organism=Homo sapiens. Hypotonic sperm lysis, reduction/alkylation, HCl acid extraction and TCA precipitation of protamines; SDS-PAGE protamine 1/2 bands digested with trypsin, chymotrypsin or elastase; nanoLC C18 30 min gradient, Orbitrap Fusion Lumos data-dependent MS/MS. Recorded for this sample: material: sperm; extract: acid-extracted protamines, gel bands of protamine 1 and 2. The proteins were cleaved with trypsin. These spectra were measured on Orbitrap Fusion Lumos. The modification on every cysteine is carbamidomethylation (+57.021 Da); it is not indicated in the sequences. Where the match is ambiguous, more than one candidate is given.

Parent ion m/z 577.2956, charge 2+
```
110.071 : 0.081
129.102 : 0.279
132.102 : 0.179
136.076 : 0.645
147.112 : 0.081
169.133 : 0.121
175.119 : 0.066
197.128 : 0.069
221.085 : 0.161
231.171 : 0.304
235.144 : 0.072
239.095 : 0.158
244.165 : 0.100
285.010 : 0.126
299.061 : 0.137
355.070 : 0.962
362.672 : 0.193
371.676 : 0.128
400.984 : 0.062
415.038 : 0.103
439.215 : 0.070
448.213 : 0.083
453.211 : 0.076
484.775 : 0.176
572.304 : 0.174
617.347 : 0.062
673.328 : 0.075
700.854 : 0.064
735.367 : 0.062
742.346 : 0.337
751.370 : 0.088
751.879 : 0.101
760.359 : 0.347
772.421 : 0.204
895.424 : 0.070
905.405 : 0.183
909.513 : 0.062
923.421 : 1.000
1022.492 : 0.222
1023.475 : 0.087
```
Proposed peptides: {"KQGGSQSSYVL": "80%", "anything else": "20%"}
Marked peaks:
- b(9), 923.421
- imm Y, 136.076
- b(8), 760.359
- b(8)-H2O, 742.346
- y(2), 231.171
- b(10), 1022.492
- b(9)-H2O, 905.405
- y(1), 132.102
- b(8)-H2O²⁺, 371.676
- b(9)-H2O²⁺, 453.211
- b(7), 673.328
- a(9), 895.424